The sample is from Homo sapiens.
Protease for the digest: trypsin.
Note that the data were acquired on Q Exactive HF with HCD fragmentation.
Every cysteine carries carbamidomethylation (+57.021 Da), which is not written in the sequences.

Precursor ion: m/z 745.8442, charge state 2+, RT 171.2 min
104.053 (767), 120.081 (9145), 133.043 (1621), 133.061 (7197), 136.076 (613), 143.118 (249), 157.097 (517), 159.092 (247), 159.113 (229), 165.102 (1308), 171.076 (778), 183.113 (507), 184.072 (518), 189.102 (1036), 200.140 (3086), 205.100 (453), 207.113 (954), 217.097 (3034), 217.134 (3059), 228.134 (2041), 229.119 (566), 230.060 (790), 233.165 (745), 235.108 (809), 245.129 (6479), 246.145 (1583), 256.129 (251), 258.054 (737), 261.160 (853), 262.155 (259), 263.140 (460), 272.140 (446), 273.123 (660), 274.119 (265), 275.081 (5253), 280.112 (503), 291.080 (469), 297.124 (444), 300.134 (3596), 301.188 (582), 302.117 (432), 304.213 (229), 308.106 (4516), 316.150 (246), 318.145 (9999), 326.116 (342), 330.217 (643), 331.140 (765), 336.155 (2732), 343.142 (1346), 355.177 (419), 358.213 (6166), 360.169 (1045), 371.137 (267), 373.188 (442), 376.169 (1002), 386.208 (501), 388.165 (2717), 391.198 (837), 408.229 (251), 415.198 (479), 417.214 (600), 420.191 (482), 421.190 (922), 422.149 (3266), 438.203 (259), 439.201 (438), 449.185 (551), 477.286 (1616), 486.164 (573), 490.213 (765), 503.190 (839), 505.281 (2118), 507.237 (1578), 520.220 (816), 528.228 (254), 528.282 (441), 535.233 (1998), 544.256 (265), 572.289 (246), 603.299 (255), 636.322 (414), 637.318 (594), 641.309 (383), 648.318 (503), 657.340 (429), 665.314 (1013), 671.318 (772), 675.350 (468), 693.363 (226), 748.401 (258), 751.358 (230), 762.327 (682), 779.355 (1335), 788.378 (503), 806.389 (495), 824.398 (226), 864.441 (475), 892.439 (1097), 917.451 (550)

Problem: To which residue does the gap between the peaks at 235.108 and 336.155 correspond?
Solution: That is a gap of 101.047, so it matches threonine (T) (residue mass 101.048).

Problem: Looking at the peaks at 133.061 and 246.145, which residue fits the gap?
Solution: The observed gap, 113.084, agrees with the residue mass of leucine or isoleucine (L/I), 113.084.

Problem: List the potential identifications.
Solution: {"FSTMPFLFCNIN": "high, 99%"}

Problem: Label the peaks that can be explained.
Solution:
104.053: imm(M)
120.081: imm(F)
133.043: imm(C(cam))
133.061: y1
207.113: a2
217.097: b2-H2O
228.134: y2-H2O
229.119: y2-NH3
235.108: b2
246.145: y2
318.145: b3-H2O
336.155: b3
358.213: internal-PFL
376.169: internal-MPF
388.165: internal-CNI
408.229: internal-FLF
421.190: internal-LFC
422.149: internal-FCN
449.185: b4-H2O
503.190: y4-NH3
505.281: internal-PFLF
520.220: y4
535.233: internal-LFCN
665.314: internal-PFLFC
779.355: internal-PFLFCN
806.389: b7-H2O
824.398: b7

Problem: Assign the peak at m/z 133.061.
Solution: m/z 133.061: y1, the last residue (N), charge 1+.

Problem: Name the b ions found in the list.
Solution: b2, b3 and b7.